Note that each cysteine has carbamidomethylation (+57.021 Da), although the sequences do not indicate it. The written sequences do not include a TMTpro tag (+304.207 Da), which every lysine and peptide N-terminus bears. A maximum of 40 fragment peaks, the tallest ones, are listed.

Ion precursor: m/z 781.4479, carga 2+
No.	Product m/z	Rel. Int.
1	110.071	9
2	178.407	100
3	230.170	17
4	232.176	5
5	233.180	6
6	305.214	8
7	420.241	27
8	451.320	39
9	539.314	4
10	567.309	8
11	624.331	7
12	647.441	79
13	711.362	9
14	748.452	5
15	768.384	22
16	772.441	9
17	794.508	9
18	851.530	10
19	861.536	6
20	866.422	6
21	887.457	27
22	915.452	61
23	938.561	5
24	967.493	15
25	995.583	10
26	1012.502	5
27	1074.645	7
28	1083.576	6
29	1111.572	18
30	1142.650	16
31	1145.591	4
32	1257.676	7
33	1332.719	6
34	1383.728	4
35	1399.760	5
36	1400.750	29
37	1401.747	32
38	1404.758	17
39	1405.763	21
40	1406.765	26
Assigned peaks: whole tag at 305.214, b1 at 420.241, y1 at 451.320, a2 at 539.314, b2 at 567.309, b3 at 624.331, y3 at 647.441, b4 at 711.362, b5 at 768.384, precursor-H2O++ at 772.441, y4 at 794.508, y5 at 851.530, a6 at 887.457, b6 at 915.452, y6 at 938.561, y7 at 995.583, b7 at 1012.502, a8 at 1083.576, b8 at 1111.572, y8 at 1142.650
Best candidate: DFGSGFPVK, probability 99%
Chemical formula: C61[13C]14H114N12[15N]4O19 | Calculated mass: 1560.8797 Da | Precursor error: +1.0 ppm | From protein: Lysine-specific demethylase 5A (KDM5A, P29375) | Taxon: Homo sapiens | Measured neutral mass: 1560.881 Da

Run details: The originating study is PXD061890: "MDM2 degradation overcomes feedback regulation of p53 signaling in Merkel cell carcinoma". Sampled organism(s): Homo sapiens. The protease here was trypsin. The fragmentation method was HCD, and the measurements were made on Orbitrap Fusion Lumos.